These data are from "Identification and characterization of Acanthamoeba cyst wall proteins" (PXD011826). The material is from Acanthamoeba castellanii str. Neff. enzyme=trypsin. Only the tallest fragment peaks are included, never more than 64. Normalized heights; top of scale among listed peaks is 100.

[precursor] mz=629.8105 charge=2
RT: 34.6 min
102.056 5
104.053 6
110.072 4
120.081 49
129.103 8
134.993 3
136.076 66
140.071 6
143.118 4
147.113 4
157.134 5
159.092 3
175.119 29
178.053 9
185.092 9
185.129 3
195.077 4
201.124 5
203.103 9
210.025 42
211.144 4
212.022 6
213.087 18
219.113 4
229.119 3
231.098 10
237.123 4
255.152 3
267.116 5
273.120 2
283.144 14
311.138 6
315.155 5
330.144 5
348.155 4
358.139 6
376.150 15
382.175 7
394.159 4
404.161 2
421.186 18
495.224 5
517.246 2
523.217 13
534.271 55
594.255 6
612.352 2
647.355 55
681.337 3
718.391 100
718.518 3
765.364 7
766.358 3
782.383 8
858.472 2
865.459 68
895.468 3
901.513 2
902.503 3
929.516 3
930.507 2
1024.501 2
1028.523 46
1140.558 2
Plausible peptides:
1. ETYFAILMDR (0.99)
Mods: none
Formula: C57H87N13O17S
Monoisotopic mass: 1257.6064 Da
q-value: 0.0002
Interpreted peaks: 175.12 y1, 421.19 y3, 534.27 y4, 647.36 y5, 718.39 y6, 865.46 y7, 1028.52 y8, 231.10 b2, 394.16 b3, 273.12 y2-NH3, 404.16 y3-NH3, 517.25 y4-NH3, 213.09 b2-H2O, 376.15 b3-H2O, 523.22 b4-H2O, 594.26 b5-H2O, 102.06 a1, 203.10 a2, 157.13 int. AI-CO, 185.13 int. AI, 219.11 int. FA, 283.14 int. YF-CO, 311.14 int. YF, 382.18 int. YFA, 104.05 immonium M, 120.08 immonium F, 136.08 immonium Y